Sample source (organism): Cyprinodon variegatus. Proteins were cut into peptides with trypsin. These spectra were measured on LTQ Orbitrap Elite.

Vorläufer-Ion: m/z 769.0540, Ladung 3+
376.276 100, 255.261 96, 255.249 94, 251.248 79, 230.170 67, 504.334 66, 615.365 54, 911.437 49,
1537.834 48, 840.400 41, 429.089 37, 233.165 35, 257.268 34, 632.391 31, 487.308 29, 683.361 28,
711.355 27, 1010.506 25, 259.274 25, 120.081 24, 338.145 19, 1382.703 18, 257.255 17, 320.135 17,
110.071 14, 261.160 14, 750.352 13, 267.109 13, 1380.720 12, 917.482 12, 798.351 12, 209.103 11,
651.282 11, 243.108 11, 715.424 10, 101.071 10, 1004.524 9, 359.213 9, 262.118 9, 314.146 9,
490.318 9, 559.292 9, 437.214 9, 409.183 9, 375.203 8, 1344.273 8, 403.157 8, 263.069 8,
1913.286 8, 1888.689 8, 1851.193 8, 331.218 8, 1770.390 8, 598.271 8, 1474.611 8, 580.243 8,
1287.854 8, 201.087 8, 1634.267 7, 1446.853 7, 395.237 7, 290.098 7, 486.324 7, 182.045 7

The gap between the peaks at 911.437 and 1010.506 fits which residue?
With a residue mass of 99.068, valine (V) matches the gap of 99.069.

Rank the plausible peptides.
{"LFNQAHEAVLNSSDM(ox)QQK(tmt)": 0.99}

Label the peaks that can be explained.
101.07 -> immonium Q; 110.07 -> immonium H; 120.08 -> immonium F; 230.17 -> intact tag; 233.17 -> a2; 261.16 -> b2; 290.10 -> int. SSD; 314.15 -> int. NQA; 320.14 -> int. AHE-H2O; 338.15 -> int. AHE; 375.20 -> b3; 376.28 -> y1; 409.18 -> int. AHEA; 437.21 -> int. HEAV; 486.32 -> y2-H2O; 487.31 -> y2-NH3; 504.33 -> y2; 615.37 -> y3-NH3; 632.39 -> y3; 683.36 -> a6; 711.36 -> b6; 840.40 -> b7; 911.44 -> b8; 1004.52 -> y7-CH4SO; 1010.51 -> b9

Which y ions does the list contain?
y1, y2 and y3.

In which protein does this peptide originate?
glutathione transferase (A0A3Q2FE54), residues 205 to 222.